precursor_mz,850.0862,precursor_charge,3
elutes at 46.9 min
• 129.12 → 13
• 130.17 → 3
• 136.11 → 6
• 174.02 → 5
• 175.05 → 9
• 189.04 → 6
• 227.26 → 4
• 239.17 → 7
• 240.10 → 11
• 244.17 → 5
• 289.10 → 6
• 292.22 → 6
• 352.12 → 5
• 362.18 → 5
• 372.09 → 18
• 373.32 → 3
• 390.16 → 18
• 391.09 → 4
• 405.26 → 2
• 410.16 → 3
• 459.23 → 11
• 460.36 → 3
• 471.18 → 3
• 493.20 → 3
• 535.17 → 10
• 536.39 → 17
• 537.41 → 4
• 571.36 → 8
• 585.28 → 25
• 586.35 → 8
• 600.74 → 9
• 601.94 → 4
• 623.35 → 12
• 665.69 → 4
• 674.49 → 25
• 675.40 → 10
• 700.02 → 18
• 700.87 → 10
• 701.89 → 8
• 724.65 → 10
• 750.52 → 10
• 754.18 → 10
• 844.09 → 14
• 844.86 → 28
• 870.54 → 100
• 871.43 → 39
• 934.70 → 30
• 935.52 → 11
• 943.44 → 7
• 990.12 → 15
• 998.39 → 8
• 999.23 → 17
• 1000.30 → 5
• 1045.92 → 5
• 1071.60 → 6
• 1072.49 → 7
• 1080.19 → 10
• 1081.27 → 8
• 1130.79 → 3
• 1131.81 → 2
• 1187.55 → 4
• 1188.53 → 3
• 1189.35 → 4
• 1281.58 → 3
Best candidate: (ac)-MDTYQKPEDKELQGLRDVANR
Confidence: near certain
Modifications: acetylation on the N-terminus | Precursor mass error: -0.8 ppm | Bonds covered: 9 of 20 | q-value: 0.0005 | From protein: transketolase (tktl2.L, Q9I8J7) | Residues: 1-21 | Protein's organism: Xenopus laevis | Residues whose order the peaks leave open: D2-T3, P7-D9, K10-E11, L12-D17, V18-N20
Fragment ions:
870.54 y15²⁺
934.70 y16²⁺
372.09 b3-H2O
700.02 y12²⁺
390.16 b3
844.09 prec-H2O³⁺
623.35 y16³⁺
459.23 y4
535.17 b4-H2O
1080.19 y18²⁺
754.18 y19³⁺ or b19³⁺
175.05 y1
998.39 y17²⁺
571.36 y10²⁺
136.11 immonium Y
362.18 a3
174.02 b1
391.09 b3 M+1
1187.55 b20²⁺
460.36 y4 M+1
405.26 b6²⁺

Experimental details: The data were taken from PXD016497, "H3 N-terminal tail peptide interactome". Sample origin: Xenopus laevis. Sample conditions: material: egg extract; extract: biotinylated H3.3 N-terminal tail peptide pull-down, streptavidin beads. The peptides come from proteins digested with trypsin. Mass spectrometer Orbitrap Fusion, fragmentation HCD. Fragment m/z values are accurate only to about 0.5.